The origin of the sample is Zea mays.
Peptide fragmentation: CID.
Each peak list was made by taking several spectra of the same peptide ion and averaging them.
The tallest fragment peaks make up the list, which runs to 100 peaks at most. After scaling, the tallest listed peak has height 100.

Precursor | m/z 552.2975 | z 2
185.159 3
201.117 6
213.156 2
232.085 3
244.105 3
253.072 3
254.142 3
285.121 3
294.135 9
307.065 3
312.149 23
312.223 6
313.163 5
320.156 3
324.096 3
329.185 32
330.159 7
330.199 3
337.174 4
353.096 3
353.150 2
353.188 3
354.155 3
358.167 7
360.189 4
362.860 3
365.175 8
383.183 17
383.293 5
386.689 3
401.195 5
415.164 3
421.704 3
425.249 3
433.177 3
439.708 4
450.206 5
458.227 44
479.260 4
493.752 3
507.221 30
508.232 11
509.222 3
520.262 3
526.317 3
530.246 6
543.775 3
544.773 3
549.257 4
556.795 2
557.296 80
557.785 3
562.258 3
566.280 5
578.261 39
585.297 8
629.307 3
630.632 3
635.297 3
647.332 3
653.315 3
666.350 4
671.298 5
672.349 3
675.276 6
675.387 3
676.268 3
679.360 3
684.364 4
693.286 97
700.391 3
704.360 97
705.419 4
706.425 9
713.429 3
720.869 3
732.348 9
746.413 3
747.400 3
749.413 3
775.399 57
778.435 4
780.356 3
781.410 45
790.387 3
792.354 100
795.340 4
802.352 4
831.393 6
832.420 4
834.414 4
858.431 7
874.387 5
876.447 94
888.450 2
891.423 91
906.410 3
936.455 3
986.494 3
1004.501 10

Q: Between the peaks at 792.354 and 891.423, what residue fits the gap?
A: Gap of 99.069 observed, consistent with residue mass 99.068 for valine (V).

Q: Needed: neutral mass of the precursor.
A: The expression (m/z − 1.00728) × 2 evaluates to 1102.580 Da.

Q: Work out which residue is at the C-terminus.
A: R, arginine.

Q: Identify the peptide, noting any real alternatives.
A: VLVVDAGGSMR
Confidence in the match: 99%

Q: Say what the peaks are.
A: 450.21 [y(4)], 507.22 [y(5) +G], 578.26 [y(6) +A], 693.29 [y(7) +D], 792.35 [y(8) +V], 891.42 [y(9) +V], 1004.50 [y(10) +L], 213.16 [b(2) +VL], 312.22 [b(3) +V], 526.32 [b(5) +VD], 433.18 [y(4)-NH3], 675.28 [y(7)-H2O], 676.27 [y(7)-NH3], 874.39 [y(9)-NH3], 986.49 [y(10)-H2O], 493.75 [y(10)-H2O^2], 185.16 [a(2)], 543.78 [p-NH3^2], 508.23 [y(5) M+1]

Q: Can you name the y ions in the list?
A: y4, y5, y6, y7, y8, y9 and y10.

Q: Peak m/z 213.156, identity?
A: m/z 213.156 corresponds to b(2), i.e. the first 2 residues (VL), charge 1+.

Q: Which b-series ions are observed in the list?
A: b2, b3 and b5.

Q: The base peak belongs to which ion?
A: m/z 792.354 corresponds to y(8), i.e. the last 8 residues (VDAGGSMR), charge 1+.